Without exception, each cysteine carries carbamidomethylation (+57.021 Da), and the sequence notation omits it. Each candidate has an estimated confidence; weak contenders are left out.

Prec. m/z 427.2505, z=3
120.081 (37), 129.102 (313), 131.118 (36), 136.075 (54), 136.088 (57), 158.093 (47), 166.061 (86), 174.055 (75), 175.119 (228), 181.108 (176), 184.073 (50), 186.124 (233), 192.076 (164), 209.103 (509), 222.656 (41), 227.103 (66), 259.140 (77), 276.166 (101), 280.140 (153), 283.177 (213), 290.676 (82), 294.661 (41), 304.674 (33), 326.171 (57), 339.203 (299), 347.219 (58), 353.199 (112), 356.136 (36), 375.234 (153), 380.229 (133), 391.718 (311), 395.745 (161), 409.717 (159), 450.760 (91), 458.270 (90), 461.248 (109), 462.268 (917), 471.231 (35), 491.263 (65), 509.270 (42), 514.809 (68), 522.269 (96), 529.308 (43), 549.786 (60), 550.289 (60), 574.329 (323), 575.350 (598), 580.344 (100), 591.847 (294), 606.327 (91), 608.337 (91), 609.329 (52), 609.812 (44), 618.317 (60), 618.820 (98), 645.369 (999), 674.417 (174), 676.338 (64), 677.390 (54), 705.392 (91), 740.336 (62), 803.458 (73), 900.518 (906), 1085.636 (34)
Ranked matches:
#1 PPGKPEVISVTR	0.99
Modifications: none
Elemental formula: C57H98N16O17
Error: +0.1 ppm
Share of listed intensity explained: 48%
Backbone bonds with an ion: 11 of 11
Species: Mus musculus
Precursor neutral mass: 1278.730 Da
Peptide ends: one end was not made by the enzyme
Residues the ladder does not order: none
What each peak is: 462.268 (y4), 900.518 (y8), 575.350 (y5), 591.847 (y11^2+), 186.124 (internal GK), 175.119 (y1), 283.177 (internal PGK), 674.417 (y6), 375.234 (y3), 380.229 (b4), 353.199 (b7^2+), 276.166 (y2), 606.327 (b6), 608.337 (internal PGKPEV), 705.392 (b7), 450.760 (y8^2+), 259.140 (y2-NH3), 803.458 (y7), 514.809 (y9^2+), 227.103 (internal PE), 326.171 (internal PEV), 158.093 (y1-NH3), 509.270 (internal PGKPE), 294.661 (b6-H2O^2+), 1085.636 (y10)

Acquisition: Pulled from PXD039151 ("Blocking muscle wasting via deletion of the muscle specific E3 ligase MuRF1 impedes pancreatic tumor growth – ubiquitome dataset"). The analysed material came from Mus musculus. Enzyme: trypsin. Fragment spectra were generated by HCD and measured on Orbitrap Fusion Lumos.